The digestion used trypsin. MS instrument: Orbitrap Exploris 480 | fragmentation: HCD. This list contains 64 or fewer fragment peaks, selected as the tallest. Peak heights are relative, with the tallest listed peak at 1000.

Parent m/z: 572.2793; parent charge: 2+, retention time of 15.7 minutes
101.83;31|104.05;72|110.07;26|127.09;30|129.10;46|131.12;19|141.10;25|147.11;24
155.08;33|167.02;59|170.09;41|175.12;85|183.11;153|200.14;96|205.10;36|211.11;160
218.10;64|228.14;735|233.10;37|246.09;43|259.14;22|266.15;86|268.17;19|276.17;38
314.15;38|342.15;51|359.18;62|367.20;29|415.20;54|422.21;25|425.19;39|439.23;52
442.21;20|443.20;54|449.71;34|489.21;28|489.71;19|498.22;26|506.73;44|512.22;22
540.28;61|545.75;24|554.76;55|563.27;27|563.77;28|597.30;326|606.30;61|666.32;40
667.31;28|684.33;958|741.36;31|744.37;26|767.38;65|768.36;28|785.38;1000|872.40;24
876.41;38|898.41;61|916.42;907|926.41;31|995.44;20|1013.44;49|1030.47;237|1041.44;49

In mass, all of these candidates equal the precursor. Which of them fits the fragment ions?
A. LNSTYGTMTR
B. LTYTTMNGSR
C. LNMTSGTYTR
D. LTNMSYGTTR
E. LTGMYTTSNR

Choice C (LNMTSGTYTR). Matching b and y ions: 6 for A, 2 for B, 11 for C, 5 for D and 6 for E.

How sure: almost certain, 99%
Fragment assignments:
104.05  M immonium
175.12  y1
200.14  a2
205.10  internal MT-CO
211.11  b2-NH3
218.10  internal NM-CO
228.14  b2
233.10  internal MT
246.09  internal NM
259.14  y2-NH3
276.17  y2
342.15  b3-NH3
359.18  b3
422.21  y3-NH3
439.23  y3
442.21  b4-H2O
443.20  b4-NH3
449.71  y8-H2O++
506.73  y9-H2O++
540.28  y4
563.27  precursor-H2O++
563.77  precursor-NH3++
597.30  y5
666.32  y6-H2O
667.31  y6-NH3
684.33  y6
767.38  y7-H2O
768.36  y7-NH3
785.38  y7
898.41  y8-H2O
916.42  y8
1013.44  y9-NH3
1030.47  y9